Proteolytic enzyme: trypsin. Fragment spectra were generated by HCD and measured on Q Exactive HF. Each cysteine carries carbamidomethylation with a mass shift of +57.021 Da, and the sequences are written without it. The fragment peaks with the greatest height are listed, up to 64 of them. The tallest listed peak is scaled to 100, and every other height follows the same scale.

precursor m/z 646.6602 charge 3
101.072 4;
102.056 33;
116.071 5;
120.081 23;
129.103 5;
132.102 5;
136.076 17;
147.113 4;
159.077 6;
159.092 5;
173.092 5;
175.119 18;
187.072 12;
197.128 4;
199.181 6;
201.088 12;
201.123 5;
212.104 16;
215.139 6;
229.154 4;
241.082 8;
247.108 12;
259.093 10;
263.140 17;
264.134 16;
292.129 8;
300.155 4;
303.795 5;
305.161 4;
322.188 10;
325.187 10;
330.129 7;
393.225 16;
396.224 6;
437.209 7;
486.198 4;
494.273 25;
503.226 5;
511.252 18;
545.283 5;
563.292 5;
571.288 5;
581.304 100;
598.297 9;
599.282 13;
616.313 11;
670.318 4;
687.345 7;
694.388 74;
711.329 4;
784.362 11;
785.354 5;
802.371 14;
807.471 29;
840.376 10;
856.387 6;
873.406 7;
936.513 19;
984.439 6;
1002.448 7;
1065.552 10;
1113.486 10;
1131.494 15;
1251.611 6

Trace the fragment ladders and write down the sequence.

From precursor m/z 646.6602 and charge 3+, the neutral mass comes to 1936.959 Da.

y series, C-terminal end first, starting from the mass of water plus a proton (19.018):
y1 175.119: +156.101 = R
y2 322.188: +147.069 = F
y3 393.225: +71.037 = A
y4 494.273: +101.048 = T
y5 581.304: +87.031 = S
y6 694.388: +113.084 = L/I
y7 807.471: +113.083 = L/I
y8 936.513: +129.042 = E
y9 1065.552: +129.039 = E
y11 1251.611: +186.059 = a gap (could be A + D, or E + G, in either order)
Whole peptide (MH+) minus the last y ion: 686.36 = an unread stretch

From the N-terminus, the b series, with one proton (1.007) as its origin:
b2 292.129: +291.122 = a gap (could be Q + Y, in either order)
b4 503.226: +211.097 = a gap (could be N + P, in either order)
b5 616.313: +113.087 = L/I
b6 687.345: +71.032 = A
b7 802.371: +115.026 = D
b8 873.406: +71.035 = A
b9 1002.448: +129.042 = E
b10 1131.494: +129.046 = E

What the steps support is <gap 291.122><gap 211.097>LADAEELLSTAFR; they leave the rest open. Mass does not tell L from I, so L stands for either.

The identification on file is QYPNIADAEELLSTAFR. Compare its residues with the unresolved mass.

291.122: QY, 291.122 by calculation
211.097: PN, 211.096 by calculation
Peptide mass: 1936.953 Da (calculated).

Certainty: high, 99%
Ions assigned: {"a1": 101.072, "imm E": 102.056, "imm F": 120.081, "imm Y": 136.076, "internal AD-CO": 159.077, "internal TA": 173.092, "y1": 175.119, "internal AD": 187.072, "internal AE": 201.088, "internal LS": 201.123, "internal PN": 212.104, "internal EE-H2O": 241.082, "internal EE": 259.093, "a2": 264.134, "b2": 292.129, "internal IAD": 300.155, "y2-NH3": 305.161, "y2": 322.188, "internal PNI": 325.187, "internal AEE": 330.129, "y3": 393.225, "internal PNIA": 396.224, "b4-NH3": 486.198, "y4": 494.273, "b4": 503.226, "internal PNIAD": 511.252, "y5-H2O": 563.292, "y5": 581.304, "b5-H2O": 598.297, "b5-NH3": 599.282, "b5": 616.313, "b6-NH3": 670.318, "b6": 687.345, "y6": 694.388, "b7-H2O": 784.362, "b7-NH3": 785.354, "b7": 802.371, "y7": 807.471, "b8-NH3": 856.387, "b8": 873.406, "y8": 936.513, "b9-H2O": 984.439, "b9": 1002.448, "y9": 1065.552, "b10-H2O": 1113.486, "b10": 1131.494, "y11": 1251.611}